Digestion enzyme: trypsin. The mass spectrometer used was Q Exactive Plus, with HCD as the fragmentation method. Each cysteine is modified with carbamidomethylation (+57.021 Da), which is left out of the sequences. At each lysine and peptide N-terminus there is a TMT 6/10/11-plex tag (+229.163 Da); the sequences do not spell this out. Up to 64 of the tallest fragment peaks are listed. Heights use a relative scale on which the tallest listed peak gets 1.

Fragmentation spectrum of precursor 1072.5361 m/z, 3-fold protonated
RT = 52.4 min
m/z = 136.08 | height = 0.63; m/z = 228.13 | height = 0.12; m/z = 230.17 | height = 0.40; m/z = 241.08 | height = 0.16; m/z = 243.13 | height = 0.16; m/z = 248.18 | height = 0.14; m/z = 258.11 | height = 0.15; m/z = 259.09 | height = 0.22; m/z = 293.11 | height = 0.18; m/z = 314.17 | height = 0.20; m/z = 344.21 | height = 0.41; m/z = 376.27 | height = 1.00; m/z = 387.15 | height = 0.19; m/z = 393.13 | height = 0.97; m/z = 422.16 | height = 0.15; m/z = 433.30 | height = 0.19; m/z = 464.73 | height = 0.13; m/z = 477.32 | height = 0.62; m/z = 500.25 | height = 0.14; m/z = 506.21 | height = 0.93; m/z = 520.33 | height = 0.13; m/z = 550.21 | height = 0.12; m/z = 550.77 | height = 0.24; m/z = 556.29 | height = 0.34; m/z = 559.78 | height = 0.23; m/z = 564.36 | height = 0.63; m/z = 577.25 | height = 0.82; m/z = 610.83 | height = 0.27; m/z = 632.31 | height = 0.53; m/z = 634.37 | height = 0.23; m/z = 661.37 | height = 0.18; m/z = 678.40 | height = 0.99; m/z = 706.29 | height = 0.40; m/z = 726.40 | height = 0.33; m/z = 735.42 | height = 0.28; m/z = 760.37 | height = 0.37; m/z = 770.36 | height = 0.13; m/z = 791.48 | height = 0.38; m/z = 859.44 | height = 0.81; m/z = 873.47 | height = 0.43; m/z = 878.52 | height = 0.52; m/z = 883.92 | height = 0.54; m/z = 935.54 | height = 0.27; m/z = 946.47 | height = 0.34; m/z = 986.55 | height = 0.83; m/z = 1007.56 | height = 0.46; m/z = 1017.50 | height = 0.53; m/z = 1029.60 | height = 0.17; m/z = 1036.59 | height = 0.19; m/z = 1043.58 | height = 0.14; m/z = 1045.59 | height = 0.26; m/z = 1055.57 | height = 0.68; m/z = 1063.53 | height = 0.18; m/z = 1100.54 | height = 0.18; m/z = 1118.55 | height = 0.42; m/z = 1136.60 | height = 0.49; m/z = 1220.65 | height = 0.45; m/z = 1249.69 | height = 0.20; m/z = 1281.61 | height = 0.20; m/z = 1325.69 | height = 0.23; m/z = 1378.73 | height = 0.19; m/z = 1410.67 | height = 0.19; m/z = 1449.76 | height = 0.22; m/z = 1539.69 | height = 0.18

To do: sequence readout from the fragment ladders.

Precursor at m/z 1072.5361 and 3+, hence neutral mass 3214.586 Da.

y series from the C-terminal end, starting value H2O + H+ (19.018):
y1 376.27: +357.25 = K(+229.16)
y2 477.32: +101.05 = T
y3 564.36: +87.04 = S
y4 678.40: +114.04 = N
y5 791.48: +113.08 = L/I
y6 878.52: +87.04 = S
y7 1007.56: +129.04 = E
y8 1136.60: +129.04 = E
y9 1249.69: +113.09 = L/I
y10 1378.73: +129.04 = E
y11 1449.76: +71.03 = A
Interval from the last y ion to the full peptide (MH+): 1765.83 = an unassigned stretch

b fragments, read from the N-terminus, starting with one proton (1.007):
b ion 632.31: +631.30 = an unassigned stretch
b ion 760.37: +128.06 = Q
b ion 859.44: +99.07 = V
b ion 946.47: +87.03 = S
b ion 1017.50: +71.03 = A
b ion 1118.55: +101.05 = T
b ion 1281.61: +163.06 = Y
b ion 1410.67: +129.06 = E
b ion 1539.69: +129.02 = E

Joining the ladders at b 1539.69 and y 1449.76: 227.15 = a gap that could be A + R

These singly charged ions give only part of the sequence: [gap 631.30]QVSATYEE[gap 227.15]AELEESLNSTK. L = Leu or Ile.

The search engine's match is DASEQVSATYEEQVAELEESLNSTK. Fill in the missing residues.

631.30 = (tmt)-DASE (calculated 631.302)
227.15 = QV (calculated 227.127)
Calculated mass 3214.577 Da; observed 3214.586 Da.

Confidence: 99%
Labelled peaks:
m/z 136.08: Y immonium
m/z 228.13: internal-QV
m/z 230.17: intact tag
m/z 241.08: internal-EE-H2O
m/z 243.13: internal-EL
m/z 258.11: internal-EQ
m/z 259.09: internal-EE
m/z 293.11: internal-YE
m/z 314.17: internal-AEL
m/z 376.27: y1
m/z 387.15: internal-EEQ
m/z 422.16: internal-YEE
m/z 477.32: y2
m/z 550.21: internal-YEEQ
m/z 564.36: y3
m/z 632.31: b4
m/z 661.37: y4-NH3
m/z 678.40: y4
m/z 760.37: b5
m/z 791.48: y5
m/z 859.44: b6
m/z 878.52: y6
m/z 946.47: b7
m/z 1007.56: y7
m/z 1017.50: b8
m/z 1100.54: b9-H2O
m/z 1118.55: b9
m/z 1136.60: y8
m/z 1249.69: y9
m/z 1281.61: b10
m/z 1378.73: y10
m/z 1410.67: b11
m/z 1449.76: y11
m/z 1539.69: b12